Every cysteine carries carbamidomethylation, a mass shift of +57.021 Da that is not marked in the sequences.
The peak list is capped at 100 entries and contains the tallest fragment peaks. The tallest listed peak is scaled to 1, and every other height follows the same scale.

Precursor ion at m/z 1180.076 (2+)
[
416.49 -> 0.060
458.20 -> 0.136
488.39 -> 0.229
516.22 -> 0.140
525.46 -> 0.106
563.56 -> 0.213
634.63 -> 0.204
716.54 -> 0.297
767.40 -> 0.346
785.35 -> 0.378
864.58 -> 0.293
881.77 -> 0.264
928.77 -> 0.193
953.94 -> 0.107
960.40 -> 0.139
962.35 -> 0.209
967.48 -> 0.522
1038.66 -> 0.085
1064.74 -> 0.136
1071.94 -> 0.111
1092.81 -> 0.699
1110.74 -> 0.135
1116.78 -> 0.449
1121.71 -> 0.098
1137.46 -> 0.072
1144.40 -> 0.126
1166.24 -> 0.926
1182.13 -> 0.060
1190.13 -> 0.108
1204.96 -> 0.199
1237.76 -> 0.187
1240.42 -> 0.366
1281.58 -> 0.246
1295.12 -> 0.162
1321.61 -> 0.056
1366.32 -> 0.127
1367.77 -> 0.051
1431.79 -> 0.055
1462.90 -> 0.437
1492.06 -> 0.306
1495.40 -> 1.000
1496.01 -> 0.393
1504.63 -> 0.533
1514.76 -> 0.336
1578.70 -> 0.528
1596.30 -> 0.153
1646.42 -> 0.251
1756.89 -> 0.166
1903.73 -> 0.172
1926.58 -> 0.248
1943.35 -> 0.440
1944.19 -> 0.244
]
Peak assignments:
ion	m/z
y3	416.49
y4	563.56
y5	634.63
y7	864.58
y9	1064.74
y10	1121.71
y12	1321.61
y18++	953.94
b5	525.46
b7	767.40
b9	967.48
b10	1038.66
b15	1496.01
Potential peptides:
* (+26.02)-VSLQALEAEAEAGAETEAM(+15.99)LQR (prob. 0.90)
Bonds covered: 11 of 21 | Source protein: NHS-like protein 3 (NHSL3, Q9P206) | Protein's organism: Homo sapiens

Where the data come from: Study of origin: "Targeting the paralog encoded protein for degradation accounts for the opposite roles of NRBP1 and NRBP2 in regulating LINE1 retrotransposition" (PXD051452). The sample was obtained from Homo sapiens. Sample details: strain: MCF-7; material: cells; extract: immunoprecipitate, in-gel trypsin digest. The proteins had been digested by trypsin. Fragment m/z values are accurate only to about 0.5.